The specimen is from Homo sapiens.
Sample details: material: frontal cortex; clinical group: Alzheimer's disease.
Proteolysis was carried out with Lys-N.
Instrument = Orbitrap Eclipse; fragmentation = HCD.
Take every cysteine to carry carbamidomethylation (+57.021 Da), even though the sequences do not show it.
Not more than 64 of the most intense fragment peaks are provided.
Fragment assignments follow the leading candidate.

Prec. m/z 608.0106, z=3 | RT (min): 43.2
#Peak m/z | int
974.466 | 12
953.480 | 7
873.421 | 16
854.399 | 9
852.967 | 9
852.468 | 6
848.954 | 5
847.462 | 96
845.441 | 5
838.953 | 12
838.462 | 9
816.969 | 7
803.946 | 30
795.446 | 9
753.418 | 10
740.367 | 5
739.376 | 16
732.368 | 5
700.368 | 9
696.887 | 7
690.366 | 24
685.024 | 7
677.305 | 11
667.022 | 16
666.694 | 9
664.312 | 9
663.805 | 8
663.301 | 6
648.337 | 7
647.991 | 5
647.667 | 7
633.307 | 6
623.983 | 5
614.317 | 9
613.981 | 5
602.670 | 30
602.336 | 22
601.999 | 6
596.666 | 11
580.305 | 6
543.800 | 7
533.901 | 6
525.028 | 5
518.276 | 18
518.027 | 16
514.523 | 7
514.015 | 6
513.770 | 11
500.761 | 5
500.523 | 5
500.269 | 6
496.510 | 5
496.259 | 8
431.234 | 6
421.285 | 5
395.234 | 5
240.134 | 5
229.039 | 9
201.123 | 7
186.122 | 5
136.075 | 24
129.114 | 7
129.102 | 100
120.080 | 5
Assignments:
mz,ion
129.114,Imm-R
136.075,Imm-Y
601.999,precursor-H2O+++
602.336,precursor-NH3+++
602.670,precursor-NH3+++ 13C
696.887,y(12)++
739.376,y(6)+
753.418,y(13)++
795.446,y(14)-NH3++
803.946,y(14)++
838.462,y(15)-H2O++
838.953,y(15)-NH3++
847.462,y(15)++
854.399,y(7)+
953.480,y(8)+
Proposed peptide: KSTLARVIVDKYRDGT (high, 90%)
Chemical formula: C79H136N24O25; Calculated mass: 1821.0108 Da; Precursor mass error: -0.5 ppm; Cleavages seen: 7 of 15; Protein match: 2',3'-cyclic-nucleotide 3'-phosphodiesterase (CNP, P09543); Residues: 63-78